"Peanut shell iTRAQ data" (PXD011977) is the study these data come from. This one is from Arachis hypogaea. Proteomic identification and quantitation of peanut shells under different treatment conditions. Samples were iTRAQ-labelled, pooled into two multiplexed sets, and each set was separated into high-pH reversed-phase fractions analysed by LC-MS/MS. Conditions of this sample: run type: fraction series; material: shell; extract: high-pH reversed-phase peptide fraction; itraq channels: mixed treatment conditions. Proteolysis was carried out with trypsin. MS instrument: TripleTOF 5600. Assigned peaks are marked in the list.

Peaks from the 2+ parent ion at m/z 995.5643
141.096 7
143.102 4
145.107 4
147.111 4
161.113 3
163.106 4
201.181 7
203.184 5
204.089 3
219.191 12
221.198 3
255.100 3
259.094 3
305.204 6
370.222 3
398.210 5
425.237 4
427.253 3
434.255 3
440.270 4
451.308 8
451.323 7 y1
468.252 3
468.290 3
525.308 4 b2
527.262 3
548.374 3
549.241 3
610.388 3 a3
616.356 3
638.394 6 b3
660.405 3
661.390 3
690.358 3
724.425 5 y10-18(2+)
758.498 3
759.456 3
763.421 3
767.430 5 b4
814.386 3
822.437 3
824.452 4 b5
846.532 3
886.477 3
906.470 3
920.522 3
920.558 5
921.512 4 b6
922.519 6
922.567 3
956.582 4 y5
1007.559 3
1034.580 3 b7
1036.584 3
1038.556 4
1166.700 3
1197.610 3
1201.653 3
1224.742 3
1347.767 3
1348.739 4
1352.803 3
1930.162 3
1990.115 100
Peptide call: [iTRAQ8plex]-YGIEGPIYLTQK[iTRAQ8plex]
Assignment confidence: 90%
Mods: an iTRAQ 8-plex tag on the N-terminus and an iTRAQ 8-plex tag on K12
Formula: C79[13C]14H148N20[15N]2O25
Calculated mass: 1989.1396 Da
Mass error: -12.9 ppm
Explained intensity: 13%
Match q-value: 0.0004
Source protein: Exosome complex exonuclease RRP44 homolog A (Ahy_B10g100357, A0A444WWE1)
Protein positions: 894-905
Species: Arachis hypogaea
Precursor neutral mass: 1989.114 Da
Order not shown by the fragments: Y1-G2, Y8-Q11